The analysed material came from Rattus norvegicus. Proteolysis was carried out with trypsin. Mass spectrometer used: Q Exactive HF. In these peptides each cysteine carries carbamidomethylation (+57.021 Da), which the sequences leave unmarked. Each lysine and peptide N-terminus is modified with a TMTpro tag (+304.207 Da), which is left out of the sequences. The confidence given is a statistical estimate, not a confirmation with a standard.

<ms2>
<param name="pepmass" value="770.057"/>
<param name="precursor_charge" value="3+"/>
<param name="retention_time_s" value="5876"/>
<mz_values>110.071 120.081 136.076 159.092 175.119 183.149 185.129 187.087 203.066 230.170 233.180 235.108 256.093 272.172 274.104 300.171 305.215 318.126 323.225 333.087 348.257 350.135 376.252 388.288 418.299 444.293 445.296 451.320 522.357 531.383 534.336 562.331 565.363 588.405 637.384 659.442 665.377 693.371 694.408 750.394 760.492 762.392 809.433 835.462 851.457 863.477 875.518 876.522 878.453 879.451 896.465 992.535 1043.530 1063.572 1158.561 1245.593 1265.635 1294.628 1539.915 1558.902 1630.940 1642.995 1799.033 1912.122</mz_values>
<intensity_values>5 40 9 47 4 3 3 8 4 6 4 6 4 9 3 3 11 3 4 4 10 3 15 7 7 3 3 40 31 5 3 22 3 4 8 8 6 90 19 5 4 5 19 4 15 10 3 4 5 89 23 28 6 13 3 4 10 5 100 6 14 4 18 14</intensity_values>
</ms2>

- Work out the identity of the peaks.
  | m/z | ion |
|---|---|
| 120.08 | F immonium |
| 159.09 | W immonium |
| 185.13 | internal LA |
| 203.07 | internal SD |
| 235.11 | internal FS |
| 256.09 | internal ASD-H2O |
| 274.10 | internal ASD |
| 300.17 | internal WL |
| 305.22 | intact tag |
| 318.13 | internal WM |
| 348.26 | a1 |
| 350.14 | internal SDF |
| 376.25 | b1 |
| 451.32 | y1 |
| 522.36 | y2 |
| 534.34 | a2 |
| 562.33 | b2 |
| 637.38 | y3 |
| 665.38 | a3 |
| 693.37 | b3 |
| 694.41 | y4 |
| 809.43 | y5 |
| 851.46 | a4 |
| 878.45 | y6-H2O |
| 879.45 | b4 |
| 896.47 | y6 |
| 992.54 | b5 |
| 1043.53 | y7 |
| 1063.57 | b6 |
| 1158.56 | y8 |
| 1245.59 | y9 |
| 1265.64 | b8 |

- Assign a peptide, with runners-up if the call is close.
  AWMWLASDFSDGDAK 99%

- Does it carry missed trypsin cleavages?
  None were missed.